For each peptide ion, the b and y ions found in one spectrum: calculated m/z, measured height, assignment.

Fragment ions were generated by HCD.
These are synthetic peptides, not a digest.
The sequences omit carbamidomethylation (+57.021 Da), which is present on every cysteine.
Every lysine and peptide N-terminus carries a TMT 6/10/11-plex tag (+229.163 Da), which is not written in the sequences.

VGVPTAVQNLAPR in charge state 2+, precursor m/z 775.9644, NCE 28
1066.6003 = 100 y10, 485.3285 = 55 b3, 386.2601 = 49 b2
1222.6902 = 42 y12, 329.2386 = 23 b1, 754.4661 = 18 b6
272.1717 = 11 y2, 853.5345 = 11 b7, 1095.6360 = 8 b9
683.4290 = 6 b5, 1165.6688 = 6 y11, 343.2088 = 5 y3
868.4999 = 5 y8, 981.5930 = 5 b8, 1208.7201 = 5 b10
1279.7572 = 5 b11, 175.1190 = 4 y1, 698.3944 = 4 y6
797.4628 = 4 y7, 969.5476 = 4 y9, 570.3358 = 3 y5
533.8038 = 1 y10²⁺

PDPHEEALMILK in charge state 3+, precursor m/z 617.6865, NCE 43
442.2499 = 100 b2, 376.2757 = 31 y1, 489.3598 = 28 y2
467.7270 = 24 b6²⁺, 503.2456 = 18 b7²⁺, 403.2057 = 15 b5²⁺
602.4438 = 14 y3, 338.6844 = 13 b4²⁺, 539.3027 = 13 b3
733.4844 = 9 y4, 676.3616 = 5 b4, 846.5684 = 3 y5
917.6055 = 2 y6, 559.7876 = 1 b8²⁺, 934.4468 = 1 b6
1046.6481 = 1 y7

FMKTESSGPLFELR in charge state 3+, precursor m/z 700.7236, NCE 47
175.1190 = 100 y1, 288.2030 = 88 y2, 377.2386 = 47 b1
663.8600 = 38 b8²⁺, 635.3493 = 22 b7²⁺, 508.2791 = 17 b2
548.3173 = 17 b5²⁺, 591.8333 = 11 b6²⁺, 433.2721 = 9 b3²⁺
831.4723 = 9 y7, 417.2456 = 8 y3, 1005.5364 = 8 y9
483.7960 = 7 b4²⁺, 564.3140 = 7 y4, 712.3864 = 7 b9²⁺
774.4509 = 6 y6, 677.3981 = 3 y5, 918.5043 = 3 y8
1134.5790 = 3 y10

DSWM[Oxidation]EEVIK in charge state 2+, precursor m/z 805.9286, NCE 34
376.2757 = 100 y1, 590.3177 = 76 y7²⁺, 345.1971 = 71 b1
489.3598 = 53 y2, 432.2292 = 39 b2, 588.4282 = 37 y3
618.3085 = 34 b3, 717.4708 = 31 y4, 846.5134 = 29 y5
1023.4291 = 17 b6, 1122.4974 = 16 b7, 1235.5815 = 15 b8
765.3439 = 10 b4, 894.3865 = 9 b5, 1266.6602 = 9 y8
993.5488 = 6 y6, 1179.6282 = 4 y7

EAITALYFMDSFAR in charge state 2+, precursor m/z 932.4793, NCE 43
480.2565 = 100 y4, 430.2499 = 74 b2, 359.2128 = 71 b1
175.1190 = 48 y1, 715.4188 = 44 b5, 828.5028 = 34 b6
543.3340 = 32 b3, 644.3817 = 31 b4, 991.5662 = 12 b7
246.1561 = 7 y2, 393.2245 = 6 y3, 1036.4557 = 6 y8
595.2834 = 5 y5, 1321.6245 = 5 y11, 726.3239 = 4 y6
873.3923 = 4 y7, 1220.5769 = 4 y10, 1149.5398 = 3 y9
1138.6345 = 2 b8, 1434.7086 = 2 y12

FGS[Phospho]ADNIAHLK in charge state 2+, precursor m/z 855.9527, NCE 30
376.2757 = 100 y1, 489.3598 = 49 y2, 626.4187 = 39 y3
924.5828 = 39 y6, 697.4558 = 33 y4, 1110.6469 = 22 y8
787.3225 = 21 b5, 377.2386 = 13 b1, 1039.6097 = 12 y7
434.2601 = 11 b2, 1085.4866 = 9 b8, 810.5399 = 8 y5

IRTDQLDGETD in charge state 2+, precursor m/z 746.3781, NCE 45
536.3034 = 100 b7²⁺, 715.4300 = 100 b4, 235.0925 = 59 y2
422.2479 = 53 b5²⁺, 343.2543 = 41 b1, 134.0448 = 34 y1
1071.5996 = 31 b7, 843.4886 = 28 b5, 564.8141 = 22 b8²⁺
478.7899 = 12 b6²⁺, 499.3554 = 12 b2, 1128.6211 = 9 b8
600.4031 = 6 b3, 629.3354 = 6 b9²⁺, 956.5726 = 6 b6

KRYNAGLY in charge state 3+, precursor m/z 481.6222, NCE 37
574.8506 = 100 b6²⁺, 182.0812 = 30 y1, 546.3399 = 17 b5²⁺
510.8214 = 11 b4²⁺, 631.3927 = 11 b7²⁺, 295.1652 = 3 y2
372.2682 = 2 b2²⁺, 453.7999 = 2 b3²⁺, 1148.6941 = 2 b6
587.4281 = 1 b1

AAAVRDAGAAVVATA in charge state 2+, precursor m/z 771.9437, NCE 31
676.8960 = 100 b13²⁺, 641.3774 = 96 b12²⁺, 591.8433 = 67 b11²⁺
727.4199 = 51 b14²⁺, 542.3090 = 15 b10²⁺, 191.1026 = 12 y2
1182.6792 = 10 b11, 1281.7477 = 7 b12, 1352.7848 = 6 b13
301.2073 = 5 b1, 262.1397 = 4 y3, 506.7905 = 4 b9²⁺
1083.6108 = 4 b10, 813.4780 = 3 b6, 1242.6801 = 3 y14
361.2082 = 2 y4, 372.2444 = 2 b2, 1171.6429 = 2 y13
442.7612 = 1 b7²⁺, 443.2816 = 1 b3, 1100.6058 = 1 y12

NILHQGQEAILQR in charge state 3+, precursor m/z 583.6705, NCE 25
418.2530 = 100 b5²⁺, 914.5054 = 81 y8, 570.3813 = 67 b3
707.4402 = 61 b4, 354.2237 = 52 b4²⁺, 575.3143 = 43 b8²⁺
510.7930 = 39 b7²⁺, 610.8329 = 35 b9²⁺, 600.3828 = 34 y5
446.7637 = 33 b6²⁺, 729.4254 = 32 y6, 590.3151 = 26 y10²⁺
1042.5640 = 24 y9, 521.7856 = 23 y9²⁺, 416.2616 = 22 y3
667.3749 = 22 b10²⁺, 529.3456 = 20 y4, 857.4839 = 18 y7
457.2972 = 16 b2, 175.1190 = 13 y1, 303.1775 = 9 y2
723.9169 = 9 b11²⁺, 787.9462 = 6 b12²⁺, 344.2131 = 2 b1
646.8571 = 2 y11²⁺, 835.4988 = 2 b5, 892.5202 = 2 b6
1179.6229 = 2 y10, 429.2456 = 1 y7²⁺